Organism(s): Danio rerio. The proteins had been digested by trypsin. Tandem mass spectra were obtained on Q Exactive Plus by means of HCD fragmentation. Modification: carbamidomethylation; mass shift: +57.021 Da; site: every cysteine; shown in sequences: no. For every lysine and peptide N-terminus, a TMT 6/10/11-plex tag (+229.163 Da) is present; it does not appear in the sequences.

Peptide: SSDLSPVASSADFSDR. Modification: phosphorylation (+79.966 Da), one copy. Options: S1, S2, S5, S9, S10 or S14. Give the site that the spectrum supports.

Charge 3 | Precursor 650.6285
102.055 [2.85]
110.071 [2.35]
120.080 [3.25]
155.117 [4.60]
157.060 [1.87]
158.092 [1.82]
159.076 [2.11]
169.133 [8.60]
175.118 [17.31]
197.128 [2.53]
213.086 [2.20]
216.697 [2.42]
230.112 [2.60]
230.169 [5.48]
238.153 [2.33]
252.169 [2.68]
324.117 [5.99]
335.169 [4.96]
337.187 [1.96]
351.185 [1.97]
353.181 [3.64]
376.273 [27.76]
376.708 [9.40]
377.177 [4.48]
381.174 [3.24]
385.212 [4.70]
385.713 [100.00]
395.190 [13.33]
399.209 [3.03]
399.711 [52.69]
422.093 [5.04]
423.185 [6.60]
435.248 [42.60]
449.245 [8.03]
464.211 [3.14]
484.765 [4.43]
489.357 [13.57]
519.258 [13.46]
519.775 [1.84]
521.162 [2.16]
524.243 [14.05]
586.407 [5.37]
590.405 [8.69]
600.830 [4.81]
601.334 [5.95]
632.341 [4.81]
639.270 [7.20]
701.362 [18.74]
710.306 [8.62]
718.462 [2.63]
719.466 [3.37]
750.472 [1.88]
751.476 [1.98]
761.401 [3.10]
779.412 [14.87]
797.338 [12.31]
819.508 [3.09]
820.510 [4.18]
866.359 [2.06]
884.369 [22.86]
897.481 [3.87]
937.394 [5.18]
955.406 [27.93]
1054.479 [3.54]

A modification at S5 accounts for b3 at 519.258 and b4 at 632.341, whereas one at S2 does not. It is S5, and not S1, that fits b3 at 519.258 and b4 at 632.341. S5, not S9, is consistent with y8 at 884.369, y9 at 955.406 and y10 at 1054.479. Site: S5. Peptide: SSDLS[Phospho]PVASSADFSDR.

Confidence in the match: almost certain, 99%
What each peak is: 120.08 = Imm-F | 158.09 = y1-NH3 | 175.12 = y1 | 230.17 = whole tag | 377.18 = y3 | 519.26 = b3 | 524.24 = y4 | 632.34 = b4 | 639.27 = y5 | 701.36 = b5-H3PO4 | 710.31 = y6 | 797.34 = y7 | 866.36 = y8-H2O | 884.37 = y8 | 897.48 = b7-H3PO4 | 937.39 = y9-H2O | 955.41 = y9 | 1054.48 = y10